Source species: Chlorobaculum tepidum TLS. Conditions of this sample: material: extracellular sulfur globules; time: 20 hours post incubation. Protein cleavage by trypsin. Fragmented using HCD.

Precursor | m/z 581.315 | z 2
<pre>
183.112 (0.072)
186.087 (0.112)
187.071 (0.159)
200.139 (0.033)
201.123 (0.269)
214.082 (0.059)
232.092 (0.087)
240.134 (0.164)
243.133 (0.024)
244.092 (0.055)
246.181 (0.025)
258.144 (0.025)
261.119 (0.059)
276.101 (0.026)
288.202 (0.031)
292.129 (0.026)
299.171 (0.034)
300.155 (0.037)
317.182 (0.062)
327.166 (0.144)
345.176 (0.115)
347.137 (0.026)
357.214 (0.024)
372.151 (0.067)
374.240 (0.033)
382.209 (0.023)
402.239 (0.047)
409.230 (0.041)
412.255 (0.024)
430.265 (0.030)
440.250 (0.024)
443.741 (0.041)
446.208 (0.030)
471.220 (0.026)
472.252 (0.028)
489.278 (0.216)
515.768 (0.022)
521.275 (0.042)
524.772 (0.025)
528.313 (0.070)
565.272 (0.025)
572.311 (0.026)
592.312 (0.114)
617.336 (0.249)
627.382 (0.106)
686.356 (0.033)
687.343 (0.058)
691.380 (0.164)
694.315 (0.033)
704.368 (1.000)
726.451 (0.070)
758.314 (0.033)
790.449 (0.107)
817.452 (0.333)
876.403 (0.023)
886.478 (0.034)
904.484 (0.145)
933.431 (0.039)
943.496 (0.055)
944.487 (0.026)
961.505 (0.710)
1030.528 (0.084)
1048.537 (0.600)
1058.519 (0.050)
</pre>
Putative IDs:
  LSGSLSQSNLR | 99%
Modified residues: none; Molecular formula: C47H84N16O18; Share of listed intensity explained: 73%; Backbone bonds with an ion: 8 of 10; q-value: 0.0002; From protein: Uncharacterized protein (CT1482, Q8KCE0); Protein's organism: Chlorobaculum tepidum; Precursor neutral mass: 1160.615 Da; Residues whose order the peaks leave open: S8-N9, L10-R11
Ion assignments: 183.112 = b2-H2O; 201.123 = b2; 214.082 = internal-SGS-H2O; 232.092 = internal-SGS; 240.134 = b3-H2O; 258.144 = b3; 288.202 = y2; 317.182 = a4; 327.166 = b4-H2O; 345.176 = b4; 409.230 = y7^2; 440.250 = b5-H2O; 443.741 = y8-H2O^2; 472.252 = y4-NH3; 489.278 = y4; 515.768 = y10-H2O^2; 524.772 = y10^2; 572.311 = precursor-H2O^2; 617.336 = y5; 686.356 = y6-H2O; 687.343 = y6-NH3; 704.368 = y6; 817.452 = y7; 886.478 = y8-H2O; 904.484 = y8; 943.496 = y9-H2O; 944.487 = y9-NH3; 961.505 = y9; 1030.528 = y10-H2O; 1048.537 = y10